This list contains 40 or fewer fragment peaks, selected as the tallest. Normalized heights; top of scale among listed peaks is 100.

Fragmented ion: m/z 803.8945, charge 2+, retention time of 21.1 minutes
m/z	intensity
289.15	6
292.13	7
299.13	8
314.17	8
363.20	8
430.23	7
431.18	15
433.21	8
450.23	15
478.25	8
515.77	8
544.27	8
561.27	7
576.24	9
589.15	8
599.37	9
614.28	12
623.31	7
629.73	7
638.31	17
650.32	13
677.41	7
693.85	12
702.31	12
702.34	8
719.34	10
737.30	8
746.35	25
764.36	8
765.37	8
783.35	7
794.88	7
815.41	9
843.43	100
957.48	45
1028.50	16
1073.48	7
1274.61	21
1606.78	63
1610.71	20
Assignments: 843.43 = y7 | 1606.78 = precursor | 957.48 = y8 | 746.35 = b8-H2O | 1028.50 = y9 | 650.32 = b7 | 693.85 = y13²⁺ | 764.36 = b8 | 765.37 = b8 M+1 | 561.27 = b6-H2O | 794.88 = precursor-H2O²⁺
Peptide: GYIGSTANPQNTEVR
Match confidence: high, 90%
Modified residues: none; Elemental formula: C67H107N21O25; Monoisotopic mass: 1605.7747 Da; Intensity explained: 52%; Protein: TonB-dependent receptor (CCNA_00573, A0A0H3C423); Position in protein: 606-620; Species: Caulobacter vibrioides; Neutral mass: 1605.774 Da; Residues whose order the peaks leave open: G1-Y2, I3-T6, P9-R15

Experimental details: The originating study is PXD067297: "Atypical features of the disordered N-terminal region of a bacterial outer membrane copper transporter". This one is from Caulobacter vibrioides NA1000. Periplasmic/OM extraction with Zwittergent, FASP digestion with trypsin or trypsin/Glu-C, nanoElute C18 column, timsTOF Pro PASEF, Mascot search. Conditions of this sample: strain: NA1000; medium: PYE. Protein digestion was performed with trypsin. MS used: timsTOF Pro.